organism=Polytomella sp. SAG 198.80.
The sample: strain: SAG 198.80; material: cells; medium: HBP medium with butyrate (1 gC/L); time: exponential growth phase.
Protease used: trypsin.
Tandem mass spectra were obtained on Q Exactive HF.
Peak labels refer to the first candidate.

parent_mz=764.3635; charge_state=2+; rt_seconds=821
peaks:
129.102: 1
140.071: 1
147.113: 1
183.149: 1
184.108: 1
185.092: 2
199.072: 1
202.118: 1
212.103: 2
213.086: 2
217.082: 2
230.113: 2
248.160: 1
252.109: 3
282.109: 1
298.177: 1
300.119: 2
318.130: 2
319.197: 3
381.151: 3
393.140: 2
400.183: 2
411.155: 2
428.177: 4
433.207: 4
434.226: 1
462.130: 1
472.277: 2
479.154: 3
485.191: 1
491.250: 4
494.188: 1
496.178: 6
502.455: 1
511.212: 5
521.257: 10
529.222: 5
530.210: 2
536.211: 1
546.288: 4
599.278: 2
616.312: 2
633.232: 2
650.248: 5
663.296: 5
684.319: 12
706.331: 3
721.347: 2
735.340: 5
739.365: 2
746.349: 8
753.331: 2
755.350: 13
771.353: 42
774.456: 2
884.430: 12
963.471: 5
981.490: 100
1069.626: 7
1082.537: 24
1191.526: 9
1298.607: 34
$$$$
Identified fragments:
- y_1 +K, 147.113
- y_2 +T, 248.160
- y_3 +A, 319.197
- y_4 +D, 434.226
- y_5 +S, 521.257
- y_6 +Y, 684.319
- y_7 +S, 771.353
- y_8 +I, 884.430
- y_9 +P, 981.490
- y_9^2, 491.250
- y_10 +T, 1082.537
- y_12 +SE, 1298.607
- b_2 +QT, 230.113
- y_1-H2O, 129.102
- y_9-H2O, 963.471
- b_2-H2O, 212.103
- b_2-NH3, 213.086
- b_3-NH3, 300.119
- b_4-H2O, 428.177
- b_5-H2O, 529.222
- b_5-NH3, 530.210
- b_7-H2O, 739.365
- b_11-H2O, 1191.526
- a_2, 202.118
- parent-H2O^2, 755.350
- internal SE-H2O, 199.072
- internal SE, 217.082
- internal PIS, 298.177
- internal TSE, 318.130
- internal PISYSD, 663.296
Match: QTSETPISYSDATK
Confidence: near certain
Alternatives: none
Chemical formula: C64H102N16O27 | Precursor error: +1.6 ppm | Intensity explained: 77% | Bonds covered: 11 of 13 | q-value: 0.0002 | Protein match: Mitochondrial carrier protein (PPAR00522_LOCUS7139, A0A7S0USL9) | Neutral mass: 1526.712 Da